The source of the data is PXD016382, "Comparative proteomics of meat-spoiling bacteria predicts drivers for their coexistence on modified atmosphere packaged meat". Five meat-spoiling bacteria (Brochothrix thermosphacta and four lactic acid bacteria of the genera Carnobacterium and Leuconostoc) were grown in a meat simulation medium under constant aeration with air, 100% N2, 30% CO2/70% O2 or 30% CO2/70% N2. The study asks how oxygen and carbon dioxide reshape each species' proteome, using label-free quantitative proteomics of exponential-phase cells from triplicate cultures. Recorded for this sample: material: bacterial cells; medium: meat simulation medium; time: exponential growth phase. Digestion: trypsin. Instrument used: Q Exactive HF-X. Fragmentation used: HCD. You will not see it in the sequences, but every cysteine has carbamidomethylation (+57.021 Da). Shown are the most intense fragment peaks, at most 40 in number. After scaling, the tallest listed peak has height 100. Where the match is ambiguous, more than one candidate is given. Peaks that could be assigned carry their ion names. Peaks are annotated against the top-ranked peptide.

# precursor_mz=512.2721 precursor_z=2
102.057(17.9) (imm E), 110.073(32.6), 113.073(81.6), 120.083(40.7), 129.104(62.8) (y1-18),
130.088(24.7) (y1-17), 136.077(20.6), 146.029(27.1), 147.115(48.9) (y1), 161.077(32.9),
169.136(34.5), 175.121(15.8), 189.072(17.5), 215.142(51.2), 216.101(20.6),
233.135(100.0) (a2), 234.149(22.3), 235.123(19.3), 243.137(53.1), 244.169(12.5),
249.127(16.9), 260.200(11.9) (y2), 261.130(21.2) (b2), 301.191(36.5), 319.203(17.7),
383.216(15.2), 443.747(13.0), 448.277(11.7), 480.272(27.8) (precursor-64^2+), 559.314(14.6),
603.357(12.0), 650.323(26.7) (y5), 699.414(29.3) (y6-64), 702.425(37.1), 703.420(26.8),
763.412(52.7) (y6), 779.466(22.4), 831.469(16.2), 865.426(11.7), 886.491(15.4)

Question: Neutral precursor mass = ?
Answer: The neutral mass is 1022.530 Da, from (m/z − 1.00728) × 2.

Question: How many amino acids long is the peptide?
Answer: It has 8 residues.

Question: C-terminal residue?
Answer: Lysine [K].

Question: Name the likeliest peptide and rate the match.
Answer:
  M(ox)ILNEM(ox)IK - 99%